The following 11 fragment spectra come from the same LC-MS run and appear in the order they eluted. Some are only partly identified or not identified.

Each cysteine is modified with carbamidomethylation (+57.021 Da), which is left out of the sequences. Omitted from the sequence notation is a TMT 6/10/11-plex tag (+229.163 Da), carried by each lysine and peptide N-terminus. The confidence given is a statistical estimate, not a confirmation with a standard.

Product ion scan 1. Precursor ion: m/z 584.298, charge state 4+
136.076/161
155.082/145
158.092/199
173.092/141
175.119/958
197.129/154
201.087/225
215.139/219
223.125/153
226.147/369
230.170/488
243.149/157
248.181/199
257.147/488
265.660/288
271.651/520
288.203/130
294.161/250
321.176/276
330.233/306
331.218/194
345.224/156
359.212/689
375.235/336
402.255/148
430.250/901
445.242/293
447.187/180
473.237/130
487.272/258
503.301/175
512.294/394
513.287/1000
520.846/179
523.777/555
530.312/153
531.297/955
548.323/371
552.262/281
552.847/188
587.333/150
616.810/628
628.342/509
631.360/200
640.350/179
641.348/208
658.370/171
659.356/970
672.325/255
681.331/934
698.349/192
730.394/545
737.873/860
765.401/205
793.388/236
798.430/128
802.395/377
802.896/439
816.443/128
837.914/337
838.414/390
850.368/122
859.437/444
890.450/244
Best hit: EATQAEIEADRSYQHSLR at M+1 (prob. 99%)
Chemical formula: C95[13C]4H158N29[15N]O35
Labelled peaks:
mz,ion
136.076,Y immonium
155.082,internal-AT-H2O
158.092,y1-NH3
173.092,internal-AT
175.119,y1
201.087,internal-AE
230.170,tag ion
288.203,y2
331.218,a1
359.212,b1
375.235,y3
402.255,a2
430.250,b2
503.301,a3
512.294,y4
513.287,b3-H2O
523.777,y8++
531.297,b3
616.810,y10++
631.360,a4
640.350,y5
641.348,b4-H2O
659.356,b4
672.325,y11-H2O++
681.331,y11++
730.394,b5
737.873,y12++
793.388,y13-H2O++
802.395,y13++
802.896,y13++ isotope
837.914,y14++
838.414,b13-H2O++
859.437,b6
890.450,y7

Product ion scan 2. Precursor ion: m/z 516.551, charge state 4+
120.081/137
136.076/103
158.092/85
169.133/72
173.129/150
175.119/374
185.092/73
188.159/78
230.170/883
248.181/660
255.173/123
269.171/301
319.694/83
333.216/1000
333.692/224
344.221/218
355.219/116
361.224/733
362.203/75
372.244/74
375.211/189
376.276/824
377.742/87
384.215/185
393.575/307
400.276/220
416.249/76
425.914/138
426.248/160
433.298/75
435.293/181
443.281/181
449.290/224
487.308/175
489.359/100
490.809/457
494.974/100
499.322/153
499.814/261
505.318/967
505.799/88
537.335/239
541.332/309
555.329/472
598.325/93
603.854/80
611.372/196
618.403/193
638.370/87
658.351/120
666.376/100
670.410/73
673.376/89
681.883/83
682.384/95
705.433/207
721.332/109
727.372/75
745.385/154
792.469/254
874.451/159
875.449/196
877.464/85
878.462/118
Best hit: RITSPLM(ox)EPSSIEK at M+1 (prob. 80%) / RITSPLMEP(ox)SSIEK at M+1 (prob. 10%)
Labelled peaks (first sequence):
mz,ion
230.170,tag ion
344.221,b4++
376.276,y1
449.290,b6++
487.308,y2-H2O
505.318,y2
618.403,y3
670.410,b4-NH3
705.433,y4
792.469,y5

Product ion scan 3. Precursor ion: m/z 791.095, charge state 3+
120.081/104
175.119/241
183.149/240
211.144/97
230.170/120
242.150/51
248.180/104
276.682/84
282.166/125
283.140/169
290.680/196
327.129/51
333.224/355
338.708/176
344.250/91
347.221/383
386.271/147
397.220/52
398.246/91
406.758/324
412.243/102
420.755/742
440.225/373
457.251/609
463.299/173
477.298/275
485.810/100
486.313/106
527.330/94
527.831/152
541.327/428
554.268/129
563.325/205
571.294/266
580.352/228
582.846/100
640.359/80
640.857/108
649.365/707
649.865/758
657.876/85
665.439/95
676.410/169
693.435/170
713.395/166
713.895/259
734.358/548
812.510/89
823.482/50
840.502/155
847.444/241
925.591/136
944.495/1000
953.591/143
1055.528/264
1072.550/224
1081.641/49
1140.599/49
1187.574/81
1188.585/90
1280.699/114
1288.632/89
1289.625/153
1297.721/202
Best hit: RGHLFLQTDQPIYNPGQR at M+2 (prob. 99%)
Chemical formula: C103[13C]4H166N31[15N]O29
Labelled peaks:
mz,ion
120.081,F immonium
175.119,y1
183.149,internal-PI-CO
211.144,internal-PI
230.170,tag ion
242.150,internal-LQ
282.166,b3-NH3++
283.140,internal-PGQ
290.680,b3++
338.708,b4-NH3++
347.221,b4++
386.271,b1
412.243,b5-NH3++
420.755,b5++
440.225,y4-NH3
457.251,y4
477.298,b6++
541.327,b7++
554.268,y5-NH3
563.325,b3-NH3
571.294,y5
580.352,b3
582.846,b8-H2O++
640.359,b9-H2O++
640.857,b9-NH3++
649.365,b9++
649.865,b9++ isotope
665.439,a4
676.410,b4-NH3
693.435,b4
713.395,b10++
713.895,b10++ isotope
734.358,y6
812.510,a5
823.482,b5-NH3
840.502,b5
847.444,y7
925.591,a6
944.495,y8
953.591,b6
1055.528,y9-NH3
1072.550,y9
1081.641,b7
1187.574,y10
1188.585,y10 isotope
1280.699,b9-NH3
1288.632,y11
1289.625,y11 isotope
1297.721,b9

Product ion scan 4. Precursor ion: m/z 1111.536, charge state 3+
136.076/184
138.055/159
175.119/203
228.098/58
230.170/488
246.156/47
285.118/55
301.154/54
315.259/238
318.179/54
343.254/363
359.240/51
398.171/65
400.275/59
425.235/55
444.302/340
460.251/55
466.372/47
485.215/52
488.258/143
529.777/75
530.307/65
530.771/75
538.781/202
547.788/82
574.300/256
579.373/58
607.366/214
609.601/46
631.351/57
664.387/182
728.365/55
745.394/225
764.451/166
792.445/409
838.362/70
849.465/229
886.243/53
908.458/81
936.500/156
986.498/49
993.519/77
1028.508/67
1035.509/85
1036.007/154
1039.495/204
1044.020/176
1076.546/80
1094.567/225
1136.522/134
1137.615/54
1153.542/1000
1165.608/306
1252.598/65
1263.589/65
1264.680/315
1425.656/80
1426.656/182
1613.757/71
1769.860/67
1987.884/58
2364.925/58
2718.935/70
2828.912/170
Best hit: ITYGQGSGTAVYNNNM(ox)YVNMYNTGNIAR at M+1 (prob. 85%) / something else (prob. 15%)
Chemical formula: C140[13C]4H220N39[15N]O47S2
Labelled peaks:
mz,ion
136.076,Y immonium
175.119,y1
230.170,tag ion
246.156,y2
315.259,a1
343.254,b1
359.240,y3
444.302,b2
530.307,y5
579.373,a3
607.366,b3
631.351,y6
664.387,b4
728.365,y7-NH3
745.394,y7
764.451,a5
792.445,b5
849.465,b6
908.458,y8
936.500,b7
993.519,b8
1039.495,y9
1094.567,b9
1136.522,y10-NH3
1137.615,a10
1153.542,y10
1165.608,b10
1252.598,y11
1264.680,b11
1769.860,b15

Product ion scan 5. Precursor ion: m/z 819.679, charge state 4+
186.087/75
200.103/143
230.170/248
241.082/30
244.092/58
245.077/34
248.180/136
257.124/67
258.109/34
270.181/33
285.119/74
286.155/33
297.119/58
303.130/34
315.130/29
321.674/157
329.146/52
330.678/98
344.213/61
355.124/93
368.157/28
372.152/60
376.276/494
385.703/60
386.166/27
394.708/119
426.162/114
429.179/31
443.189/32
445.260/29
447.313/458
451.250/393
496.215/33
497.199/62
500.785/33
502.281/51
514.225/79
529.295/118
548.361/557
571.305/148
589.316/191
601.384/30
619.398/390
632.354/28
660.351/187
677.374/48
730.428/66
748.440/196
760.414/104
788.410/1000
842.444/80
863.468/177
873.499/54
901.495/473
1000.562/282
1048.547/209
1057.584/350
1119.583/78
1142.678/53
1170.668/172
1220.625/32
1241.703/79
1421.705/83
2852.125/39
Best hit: NTGSAQLVGLAQENAAVSNTAGQDEATAK at M+1 (prob. 99%)
Chemical formula: C130[13C]8H230N38[15N]2O51
Labelled peaks:
mz,ion
186.087,internal-NA
200.103,internal-AQ
230.170,tag ion
244.092,internal-EN
245.077,internal-DE
257.124,internal-NAA
258.109,internal-QE
270.181,internal-LVG
285.119,internal-SNT-H2O
297.119,internal-ENA-H2O
303.130,internal-SNT
315.130,internal-ENA
329.146,internal-AQE
344.213,b1
372.152,internal-QEN
376.276,y1
386.166,internal-ENAA
443.189,internal-AQEN
445.260,b2
447.313,y2
502.281,b3
548.361,y3
571.305,b4-H2O
589.316,b4
601.384,y4-H2O
619.398,y4
632.354,a5
660.351,b5
730.428,y5-H2O
748.440,y5
760.414,a6
788.410,b6
863.468,y6
873.499,a7
901.495,b7
1000.562,b8
1048.547,y8
1057.584,b9
1119.583,y9
1142.678,a10
1170.668,b10
1220.625,y10
1241.703,b11
1421.705,y12

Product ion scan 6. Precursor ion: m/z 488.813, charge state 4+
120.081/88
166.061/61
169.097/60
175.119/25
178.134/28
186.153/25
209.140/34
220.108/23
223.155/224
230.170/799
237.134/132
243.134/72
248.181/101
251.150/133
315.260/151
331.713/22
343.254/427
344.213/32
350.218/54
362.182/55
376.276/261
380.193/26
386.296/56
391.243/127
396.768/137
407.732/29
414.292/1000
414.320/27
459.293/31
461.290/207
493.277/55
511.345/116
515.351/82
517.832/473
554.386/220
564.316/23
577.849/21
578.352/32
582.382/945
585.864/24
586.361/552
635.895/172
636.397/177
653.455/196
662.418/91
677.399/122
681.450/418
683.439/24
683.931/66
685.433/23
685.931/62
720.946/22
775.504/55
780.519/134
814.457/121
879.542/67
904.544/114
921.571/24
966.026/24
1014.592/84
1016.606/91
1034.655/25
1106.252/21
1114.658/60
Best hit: IAPAVVHIELFRK at M+1 (prob. 99%)
Chemical formula: C87[13C]8H157N21[15N]2O20
Labelled peaks:
mz,ion
120.081,F immonium
169.097,internal-AP
209.140,internal-VH-CO
223.155,internal-HI-CO
230.170,tag ion
237.134,internal-VH
243.134,internal-IE
251.150,internal-HI
315.260,a1
331.713,y3-NH3++
343.254,b1
350.218,internal-VHI
362.182,internal-HIE-H2O
376.276,y1
380.193,internal-HIE
386.296,a2
391.243,y7+++
396.768,y4++
414.292,b2
459.293,b7++
461.290,y5++
493.277,internal-HIEL
511.345,b3
515.351,y2-NH3
517.832,y6++
554.386,a4
577.849,y7-NH3++
578.352,y7-NH3++ isotope
582.382,b4
586.361,y7++
635.895,y8++
636.397,y8++ isotope
653.455,a5
662.418,y3-NH3
681.450,b5
685.433,y9++
685.931,y9++ isotope
720.946,y10++
775.504,y4-NH3
780.519,b6
904.544,y5-NH3
921.571,y5
1034.655,y6

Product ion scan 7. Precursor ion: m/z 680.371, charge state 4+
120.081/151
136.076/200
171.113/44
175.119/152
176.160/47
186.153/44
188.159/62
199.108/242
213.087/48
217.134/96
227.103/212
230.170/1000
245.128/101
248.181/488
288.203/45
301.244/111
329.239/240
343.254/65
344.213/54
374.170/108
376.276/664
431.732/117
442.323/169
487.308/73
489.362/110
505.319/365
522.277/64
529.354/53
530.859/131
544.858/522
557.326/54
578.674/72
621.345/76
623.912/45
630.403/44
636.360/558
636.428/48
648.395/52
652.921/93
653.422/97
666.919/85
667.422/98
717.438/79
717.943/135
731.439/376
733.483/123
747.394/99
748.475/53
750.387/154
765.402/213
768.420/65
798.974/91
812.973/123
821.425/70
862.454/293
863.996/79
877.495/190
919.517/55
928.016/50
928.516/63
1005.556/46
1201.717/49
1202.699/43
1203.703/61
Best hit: VLSTTKPFEYETPEMEK at M+2 (prob. 90%)
Chemical formula: C115[13C]12H201N22[15N]3O37S
Labelled peaks:
mz,ion
120.081,F immonium
136.076,Y immonium
171.113,internal-TP-CO
199.108,internal-TP
217.134,internal-PF-CO
227.103,internal-PE
230.170,tag ion
245.128,internal-PF
301.244,a1
329.239,b1
374.170,internal-PFE
376.276,y1
431.732,y5++
442.323,b2
487.308,y2-H2O
505.319,y2
529.354,b3
544.858,b6++
630.403,b4
636.360,y3
666.919,b8++
667.422,b8++ isotope
747.394,y4-H2O
765.402,y4
812.973,b10++
862.454,y5
877.495,b11++
928.016,b12++
928.516,b12++ isotope

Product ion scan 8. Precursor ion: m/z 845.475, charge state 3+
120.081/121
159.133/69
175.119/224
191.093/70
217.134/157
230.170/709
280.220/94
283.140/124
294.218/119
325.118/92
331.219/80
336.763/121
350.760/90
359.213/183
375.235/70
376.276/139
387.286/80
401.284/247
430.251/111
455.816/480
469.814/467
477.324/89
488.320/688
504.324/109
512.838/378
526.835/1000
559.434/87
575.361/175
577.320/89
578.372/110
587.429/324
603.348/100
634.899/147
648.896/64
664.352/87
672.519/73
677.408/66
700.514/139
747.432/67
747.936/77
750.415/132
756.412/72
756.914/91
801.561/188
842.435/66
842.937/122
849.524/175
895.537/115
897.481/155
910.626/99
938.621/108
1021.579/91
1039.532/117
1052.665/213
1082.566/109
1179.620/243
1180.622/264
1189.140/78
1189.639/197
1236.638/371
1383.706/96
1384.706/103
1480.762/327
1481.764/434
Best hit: KITHNPFGPGQFFDLSIR at M+2 (prob. 99%)
Chemical formula: C113[13C]8H184N28[15N]2O29
Labelled peaks:
mz,ion
120.081,F immonium
175.119,y1
230.170,tag ion
283.140,internal-PGQ
294.218,b1++
350.760,b2++
375.235,y3
401.284,b3++
469.814,b4++
488.320,y4
526.835,b5++
559.434,a1
575.361,b6++
587.429,b1
603.348,y5
648.896,b7++
672.519,a2
677.408,b8++
700.514,b2
750.415,y6
801.561,b3
897.481,y7
910.626,a4
938.621,b4
1052.665,b5
1082.566,y9
1179.620,y10
1180.622,y10 isotope
1236.638,y11
1383.706,y12
1384.706,y12 isotope
1480.762,y13
1481.764,y13 isotope

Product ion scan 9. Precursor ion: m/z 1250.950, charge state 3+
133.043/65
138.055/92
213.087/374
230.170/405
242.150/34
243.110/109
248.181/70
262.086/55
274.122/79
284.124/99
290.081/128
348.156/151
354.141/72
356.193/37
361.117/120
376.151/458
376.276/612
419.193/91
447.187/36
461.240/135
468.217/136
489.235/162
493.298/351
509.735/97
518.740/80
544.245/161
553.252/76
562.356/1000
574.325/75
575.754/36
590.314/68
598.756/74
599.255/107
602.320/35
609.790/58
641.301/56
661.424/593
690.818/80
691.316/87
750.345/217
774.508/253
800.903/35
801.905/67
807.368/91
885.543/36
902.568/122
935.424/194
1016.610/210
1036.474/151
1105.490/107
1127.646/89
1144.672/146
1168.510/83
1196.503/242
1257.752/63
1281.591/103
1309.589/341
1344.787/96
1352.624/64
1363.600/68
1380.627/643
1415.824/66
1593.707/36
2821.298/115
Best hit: YM(ox)NCGQTCIAPDYILCEASLQNQIVWK at M+1 (prob. 75%) / YMNCGQTCIAP(ox)DYILCEASLQNQIVWK at M+1 (prob. 5%) / YM(ox)N(deam)CGQTCIAPDYILCEASLQNQIVWK (prob. 5%)
Labelled peaks (first sequence):
mz,ion
133.043,C(cam) immonium
230.170,tag ion
284.124,internal-APD
356.193,internal-LQN
361.117,internal-CEA
376.151,internal-PDY
376.276,y1
447.187,internal-APDY
489.235,internal-PDYI
562.356,y2
590.314,b3-CH4SO
602.320,internal-PDYIL
661.424,y3
750.345,b4-CH4SO
774.508,y4
807.368,b5-CH4SO
885.543,y5-NH3
902.568,y5
935.424,b6-CH4SO
1016.610,y6
1036.474,b7-CH4SO
1127.646,y7-NH3
1144.672,y7
1196.503,b8-CH4SO
1257.752,y8
1309.589,b9-CH4SO
1344.787,y9
1380.627,b10-CH4SO
1415.824,y10

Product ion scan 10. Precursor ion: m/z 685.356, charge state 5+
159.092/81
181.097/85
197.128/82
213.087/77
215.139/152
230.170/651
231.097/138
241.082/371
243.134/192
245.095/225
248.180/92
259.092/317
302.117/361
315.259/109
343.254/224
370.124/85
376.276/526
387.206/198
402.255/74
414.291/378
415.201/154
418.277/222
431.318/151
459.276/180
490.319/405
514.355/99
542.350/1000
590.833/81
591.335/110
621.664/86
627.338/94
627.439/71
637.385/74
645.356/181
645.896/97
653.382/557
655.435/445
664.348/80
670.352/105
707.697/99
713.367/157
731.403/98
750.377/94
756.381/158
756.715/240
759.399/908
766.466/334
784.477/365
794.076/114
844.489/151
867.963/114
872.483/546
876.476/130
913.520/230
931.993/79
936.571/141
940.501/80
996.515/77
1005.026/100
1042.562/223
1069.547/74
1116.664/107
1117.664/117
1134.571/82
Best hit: IAQLEEELEEEQSNMELLNDRFRK at M+1 (prob. 85%) / something else (prob. 15%)
Chemical formula: C141[13C]8H243N37[15N]2O50S
Labelled peaks:
mz,ion
215.139,internal-LE-CO
230.170,tag ion
231.097,internal-EE-CO
241.082,internal-EE-H2O
243.134,internal-LE
259.092,internal-EE
315.259,a1
343.254,b1
376.276,y1
414.291,b2
418.277,y4++
514.355,a3
542.350,b3
627.338,y13+++
627.439,a4
637.385,y8-NH3++
645.896,y8++
655.435,b4
670.352,y14+++
713.367,y15+++
756.381,y16+++
756.715,y16+++ isotope
766.466,b5-H2O
784.477,b5
794.076,y17+++
867.963,y12-NH3++
876.476,y12++
913.520,b6
931.993,y13-NH3++
940.501,y13++
996.515,y14-NH3++
1005.026,y14++
1042.562,b7
1069.547,y15++

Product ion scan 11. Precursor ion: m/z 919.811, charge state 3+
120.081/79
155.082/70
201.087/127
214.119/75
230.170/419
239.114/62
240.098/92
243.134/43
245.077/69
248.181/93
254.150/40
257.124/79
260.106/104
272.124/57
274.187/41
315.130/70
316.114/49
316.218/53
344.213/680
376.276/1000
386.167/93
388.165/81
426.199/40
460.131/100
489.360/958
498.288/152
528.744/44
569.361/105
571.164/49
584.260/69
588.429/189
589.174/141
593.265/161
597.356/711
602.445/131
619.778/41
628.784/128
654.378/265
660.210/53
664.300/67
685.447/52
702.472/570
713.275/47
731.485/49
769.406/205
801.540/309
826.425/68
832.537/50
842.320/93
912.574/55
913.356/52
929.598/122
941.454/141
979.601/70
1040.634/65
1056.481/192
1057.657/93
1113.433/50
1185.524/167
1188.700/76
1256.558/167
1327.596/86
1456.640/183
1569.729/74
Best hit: NPGVGN(deam)GDDEAAELMQQVNVLK (prob. 99%)
Chemical formula: C111[13C]8H195N29[15N]2O41S
Labelled peaks:
mz,ion
155.082,internal-PG
201.087,internal-EA
214.119,internal-VN
230.170,tag ion
243.134,internal-EL
245.077,internal-DE
254.150,internal-PGV
257.124,internal-QQ
260.106,internal-MQ
272.124,internal-VGN(deam)
316.114,internal-DEA
316.218,a1
344.213,b1
376.276,y1
388.165,internal-MQQ
426.199,internal-PGVGN(deam)
489.360,y2
498.288,b3
569.361,a4
588.429,y3
597.356,b4
654.378,b5
685.447,y4-NH3
702.472,y4
769.406,b6
801.540,y5
826.425,b7
912.574,y6-NH3
929.598,y6
941.454,b8
1040.634,y7-NH3
1056.481,b9
1057.657,y7
1185.524,b10
1188.700,y8
1256.558,b11
1327.596,b12
1456.640,b13
1569.729,b14

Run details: Material from Homo sapiens was analysed. Conditions of this sample: material: lung tissue; clinical group: never-smoker lung adenocarcinoma without EGFR or ALK alteration; extract: tryptic peptides, high-pH reversed-phase fraction, global proteome; fraction: 4. For digestion, trypsin was used. Acquired on Q Exactive with HCD.